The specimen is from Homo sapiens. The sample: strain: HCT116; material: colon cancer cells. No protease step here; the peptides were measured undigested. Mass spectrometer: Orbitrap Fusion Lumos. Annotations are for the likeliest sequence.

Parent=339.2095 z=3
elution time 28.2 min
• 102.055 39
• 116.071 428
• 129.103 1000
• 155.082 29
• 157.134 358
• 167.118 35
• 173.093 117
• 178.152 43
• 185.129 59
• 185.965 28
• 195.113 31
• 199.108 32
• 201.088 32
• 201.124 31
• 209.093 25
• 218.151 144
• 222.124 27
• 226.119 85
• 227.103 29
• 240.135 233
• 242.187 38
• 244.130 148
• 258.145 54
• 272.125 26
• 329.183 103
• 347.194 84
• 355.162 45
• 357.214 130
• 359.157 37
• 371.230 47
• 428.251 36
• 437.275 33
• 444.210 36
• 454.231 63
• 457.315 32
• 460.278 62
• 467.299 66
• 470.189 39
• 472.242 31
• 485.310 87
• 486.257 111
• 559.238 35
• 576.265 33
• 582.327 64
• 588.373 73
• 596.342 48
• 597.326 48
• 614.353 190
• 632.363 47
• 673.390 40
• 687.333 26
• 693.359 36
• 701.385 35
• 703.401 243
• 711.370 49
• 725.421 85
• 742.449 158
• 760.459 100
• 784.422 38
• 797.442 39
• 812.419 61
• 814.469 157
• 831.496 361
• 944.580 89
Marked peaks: y2 +KA = 218.151, y3 +E = 347.194, y4 +I = 460.278, y5 +K = 588.373, y6 +D = 703.401, y7 +K = 831.496, y8 +L = 944.580, b2 +AL = 185.129, b4 +KD = 428.251, y2-NH3 = 201.124, y3-H2O = 329.183, y7-NH3 = 814.469, b2-H2O = 167.118, a2 = 157.134, int. LKD = 357.214, int. KIE = 371.230, int. LKDK = 485.310, int. DKIE = 486.257, immonium E = 102.055
Candidate sequences: {"ALKDKIEKA": 0.85, "AIKDKIEKA": 0.15}
I/L variants: identical fragment masses.
Modified residues: none
Chemical formula: C45H82N12O14
Calculated mass: 1014.6073 Da
Mass error: -0.7 ppm
Backbone bonds with an ion: 7 of 8
Precursor neutral mass: 1014.607 Da